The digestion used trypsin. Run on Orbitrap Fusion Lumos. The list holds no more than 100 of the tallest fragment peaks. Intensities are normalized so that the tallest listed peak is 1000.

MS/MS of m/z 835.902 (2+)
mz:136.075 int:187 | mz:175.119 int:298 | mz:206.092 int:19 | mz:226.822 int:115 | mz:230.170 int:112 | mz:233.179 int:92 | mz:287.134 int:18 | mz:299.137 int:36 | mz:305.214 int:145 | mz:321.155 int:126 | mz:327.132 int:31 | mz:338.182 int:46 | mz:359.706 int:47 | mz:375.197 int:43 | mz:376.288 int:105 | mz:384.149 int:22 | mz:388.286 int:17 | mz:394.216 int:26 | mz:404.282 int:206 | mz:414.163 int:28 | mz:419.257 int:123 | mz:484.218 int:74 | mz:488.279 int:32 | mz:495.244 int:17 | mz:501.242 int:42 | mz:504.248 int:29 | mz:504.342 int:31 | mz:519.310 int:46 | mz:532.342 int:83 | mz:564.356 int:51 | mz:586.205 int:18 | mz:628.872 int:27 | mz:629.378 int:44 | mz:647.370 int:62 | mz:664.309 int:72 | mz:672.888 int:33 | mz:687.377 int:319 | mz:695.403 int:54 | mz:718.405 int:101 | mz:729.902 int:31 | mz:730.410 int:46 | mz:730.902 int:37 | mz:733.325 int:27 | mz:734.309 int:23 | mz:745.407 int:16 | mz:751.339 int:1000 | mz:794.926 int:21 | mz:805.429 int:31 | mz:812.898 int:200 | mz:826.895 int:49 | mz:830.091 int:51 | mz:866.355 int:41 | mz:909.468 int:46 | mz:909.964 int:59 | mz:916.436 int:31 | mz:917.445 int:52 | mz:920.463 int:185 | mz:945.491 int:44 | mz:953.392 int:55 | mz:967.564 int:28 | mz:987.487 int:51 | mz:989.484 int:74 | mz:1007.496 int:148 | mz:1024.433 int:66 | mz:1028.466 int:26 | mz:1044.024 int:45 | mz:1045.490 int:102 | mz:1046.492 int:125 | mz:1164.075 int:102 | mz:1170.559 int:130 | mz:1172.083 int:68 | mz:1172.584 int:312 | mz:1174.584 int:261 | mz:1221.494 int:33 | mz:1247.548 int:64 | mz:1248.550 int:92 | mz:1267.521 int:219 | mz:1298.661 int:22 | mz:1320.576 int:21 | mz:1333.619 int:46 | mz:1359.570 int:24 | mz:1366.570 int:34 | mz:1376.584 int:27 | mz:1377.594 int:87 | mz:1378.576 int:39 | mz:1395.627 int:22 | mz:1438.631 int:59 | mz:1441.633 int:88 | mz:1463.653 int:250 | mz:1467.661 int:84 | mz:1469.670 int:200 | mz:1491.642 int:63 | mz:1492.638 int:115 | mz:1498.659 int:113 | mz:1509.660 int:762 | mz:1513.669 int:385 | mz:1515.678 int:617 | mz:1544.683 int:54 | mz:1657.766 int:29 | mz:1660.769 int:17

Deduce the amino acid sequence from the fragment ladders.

Since the precursor at m/z 835.902 has charge 2+, its neutral mass is 1669.789 Da.

For the y series, read from the C-terminus and start from water plus a proton (19.018):
y1 175.119: +156.101 = R
y2 338.182: +163.063 = Y
y3 501.242: +163.060 = Y
y4 664.309: +163.067 = Y
y5 751.339: +87.030 = S
y7 953.392: +202.053 = maybe D + S; order not shown
y8 1024.433: +71.041 = A
y10 1267.521: +243.088 = maybe D + Q, or E + N, or G + W; order not shown
Whole peptide (MH+) minus the last y ion: 403.28 = V with the terminal +304.21

Start at 1.007 (a proton) and follow the b series from the N-terminus:
b1 404.282: +403.275 = V with the terminal +304.21
b2 519.310: +115.028 = maybe D
b3 647.370: +128.060 = Q
b4 718.405: +71.035 = A
b5 805.429: +87.024 = S
b6 920.463: +115.034 = D
b7 1007.496: +87.033 = S
b8 1170.559: +163.063 = Y
b9 1333.619: +163.060 = Y
What remains between the final b ion and the whole peptide (MH+, less water)? 319.17 = maybe R + Y; order not shown

Partial sequence: (+304.21)-V[115.028 Da]QASDSYYYR.

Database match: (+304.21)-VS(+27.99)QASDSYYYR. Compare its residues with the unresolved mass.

- S(+27.99): calculated 115.027, observed 115.028
Whole peptide: calculated 1669.791 Da, measured 1669.789.

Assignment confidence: 90%
Fragment annotation: y5 (751.339); y1 (175.119); y10 (1267.521); b1 (404.282); Imm-Y (136.075); b6 (920.463); b7 (1007.496); tag ion (305.214); b8 (1170.559); y2-NH3 (321.155); a1 (376.288); b4 (718.405); y3-NH3 (484.218); b7-H2O (989.484); y4 (664.309); y8 (1024.433); b3 (647.370); y7 (953.392); precursor-H2O++ (826.895); b2 (519.310); b9 (1333.619); y2 (338.182); y3 (501.242); b5 (805.429); internal SYY (414.163); y5-H2O (733.325); y5-NH3 (734.309); internal QAS (287.134)